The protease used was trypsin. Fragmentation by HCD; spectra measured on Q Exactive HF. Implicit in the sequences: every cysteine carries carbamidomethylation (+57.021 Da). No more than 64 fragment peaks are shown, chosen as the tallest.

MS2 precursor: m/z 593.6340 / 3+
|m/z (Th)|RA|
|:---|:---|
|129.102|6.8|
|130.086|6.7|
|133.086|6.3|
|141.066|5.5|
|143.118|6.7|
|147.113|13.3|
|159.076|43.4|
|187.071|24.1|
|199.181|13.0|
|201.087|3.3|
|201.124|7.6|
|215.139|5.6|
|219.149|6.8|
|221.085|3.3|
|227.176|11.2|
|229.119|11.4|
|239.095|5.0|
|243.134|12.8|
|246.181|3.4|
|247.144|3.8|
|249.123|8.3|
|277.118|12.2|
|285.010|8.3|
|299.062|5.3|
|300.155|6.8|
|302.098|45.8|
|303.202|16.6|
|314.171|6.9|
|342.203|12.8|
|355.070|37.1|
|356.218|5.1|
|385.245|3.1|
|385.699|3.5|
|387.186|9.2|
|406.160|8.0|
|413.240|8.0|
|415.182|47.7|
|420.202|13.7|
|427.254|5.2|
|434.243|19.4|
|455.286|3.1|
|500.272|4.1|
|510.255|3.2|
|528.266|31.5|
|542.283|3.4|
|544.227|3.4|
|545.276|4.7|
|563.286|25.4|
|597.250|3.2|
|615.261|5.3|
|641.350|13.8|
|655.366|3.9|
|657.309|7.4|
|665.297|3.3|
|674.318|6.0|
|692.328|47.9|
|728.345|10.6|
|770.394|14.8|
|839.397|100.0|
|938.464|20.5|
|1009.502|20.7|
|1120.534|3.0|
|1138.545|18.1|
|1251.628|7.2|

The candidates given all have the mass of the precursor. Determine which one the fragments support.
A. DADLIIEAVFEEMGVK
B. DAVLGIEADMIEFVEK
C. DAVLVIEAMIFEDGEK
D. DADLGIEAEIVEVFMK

Choose A, DADLIIEAVFEEMGVK.

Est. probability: 99%
Fragment annotation:
y1 147.113
y2 246.181
y3 303.202
y4 434.243
y5 563.286
y6 692.328
y7 839.397
y7^2 420.202
y8 938.464
y9 1009.502
y10 1138.545
y11 1251.628
b2 187.071
b3 302.098
b4 415.182
b5 528.266
b6 641.350
b7 770.394
y1-H2O 129.102
y1-NH3 130.086
y5-H2O 545.276
y6-H2O 674.318
y10-H2O 1120.534
b5-H2O 510.255
a2 159.076
a4 387.186
a5 500.272
int(LI-CO) 199.181
int(EA) 201.087
int(DL-CO) 201.124
int(IE-CO) 215.139
int(VF-CO) 219.149
int(LI) 227.176
int(DL) 229.119
int(IE) 243.134
int(VF) 247.144
int(FE-CO) 249.123
int(FE) 277.118
int(ADL) 300.155
int(IEA) 314.171
int(DLI) 342.203
int(IIE) 356.218
int(FEE) 406.160
int(ADLI) 413.240
int(IIEA) 427.254
int(DLII) 455.286